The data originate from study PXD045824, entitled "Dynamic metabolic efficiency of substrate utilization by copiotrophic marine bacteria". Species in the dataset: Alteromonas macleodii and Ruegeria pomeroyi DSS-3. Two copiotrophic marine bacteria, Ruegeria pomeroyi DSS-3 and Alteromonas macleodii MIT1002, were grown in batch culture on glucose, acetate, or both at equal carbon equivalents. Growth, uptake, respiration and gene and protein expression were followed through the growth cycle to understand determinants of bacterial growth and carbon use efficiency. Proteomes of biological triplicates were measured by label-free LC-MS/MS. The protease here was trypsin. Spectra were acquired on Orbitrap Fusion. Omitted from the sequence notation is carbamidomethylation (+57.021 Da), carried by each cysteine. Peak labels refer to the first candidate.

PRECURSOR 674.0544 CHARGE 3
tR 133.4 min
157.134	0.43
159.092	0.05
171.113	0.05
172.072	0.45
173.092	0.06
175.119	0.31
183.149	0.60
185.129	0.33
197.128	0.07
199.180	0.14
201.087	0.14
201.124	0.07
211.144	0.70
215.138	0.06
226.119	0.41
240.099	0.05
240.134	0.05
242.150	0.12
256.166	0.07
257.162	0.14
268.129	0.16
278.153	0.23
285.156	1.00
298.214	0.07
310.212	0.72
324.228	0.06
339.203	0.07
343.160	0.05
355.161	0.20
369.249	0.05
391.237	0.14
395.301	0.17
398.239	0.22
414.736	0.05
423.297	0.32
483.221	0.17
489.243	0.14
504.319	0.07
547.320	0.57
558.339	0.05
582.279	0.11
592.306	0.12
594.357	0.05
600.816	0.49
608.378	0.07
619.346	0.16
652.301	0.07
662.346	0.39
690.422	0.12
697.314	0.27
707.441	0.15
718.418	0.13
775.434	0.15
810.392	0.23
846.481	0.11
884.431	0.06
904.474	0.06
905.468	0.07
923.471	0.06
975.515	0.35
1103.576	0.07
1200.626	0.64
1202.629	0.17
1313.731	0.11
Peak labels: b2 172.07 | a3 257.16 | b3-NH3 268.13 | y2 278.15 | b3 285.16 | internal PIV 310.21 | internal ILP 324.23 | internal LPQ 339.20 | internal QVD 343.16 | internal PQE 355.16 | y3 391.24 | b4 398.24 | y7-H2O 2+ 414.74 | internal LPIV 423.30 | internal PQEQ 483.22 | y4 504.32 | y10-NH3 2+ 592.31 | y10 2+ 600.82 | b6 608.38 | y5 619.35 | b7-NH3 690.42 | internal PQEQVD 697.31 | b7 707.44 | y6 718.42 | y7 846.48 | y8 975.52 | y9 1103.58 | y10 1200.63 | y11 1313.73
First choice: NGILPIVLPQEQVDILMK
Assignment confidence: 65%
Next best: NGILPIVLPQEQVDLLMK, 35%
Observed mass: 2019.141 Da